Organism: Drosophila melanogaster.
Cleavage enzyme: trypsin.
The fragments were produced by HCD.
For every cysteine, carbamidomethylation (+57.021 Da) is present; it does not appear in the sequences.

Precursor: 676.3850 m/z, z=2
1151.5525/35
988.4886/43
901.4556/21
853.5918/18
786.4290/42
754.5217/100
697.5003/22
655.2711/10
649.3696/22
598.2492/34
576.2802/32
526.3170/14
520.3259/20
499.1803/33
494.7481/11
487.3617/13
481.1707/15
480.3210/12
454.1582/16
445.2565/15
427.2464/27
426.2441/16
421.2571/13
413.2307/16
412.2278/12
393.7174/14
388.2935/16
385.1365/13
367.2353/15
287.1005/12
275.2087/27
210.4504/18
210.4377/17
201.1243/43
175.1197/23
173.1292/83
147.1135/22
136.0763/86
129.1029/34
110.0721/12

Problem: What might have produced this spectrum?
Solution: [-17.0265]-QTGDNVGPIVIKK
Conf.: secure, 99%

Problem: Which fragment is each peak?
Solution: 129.1029 -> y1-H2O; 147.1135 -> y1; 275.2087 -> y2; 287.1005 -> internal GDN; 367.2353 -> internal VGPI; 385.1365 -> b4; 388.2935 -> y3; 481.1707 -> b5-H2O; 487.3617 -> y4; 499.1803 -> b5; 598.2492 -> b6; 655.2711 -> b7; 697.5003 -> y6; 754.5217 -> y7; 853.5918 -> y8

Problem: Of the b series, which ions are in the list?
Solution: b4, b5, b6 and b7.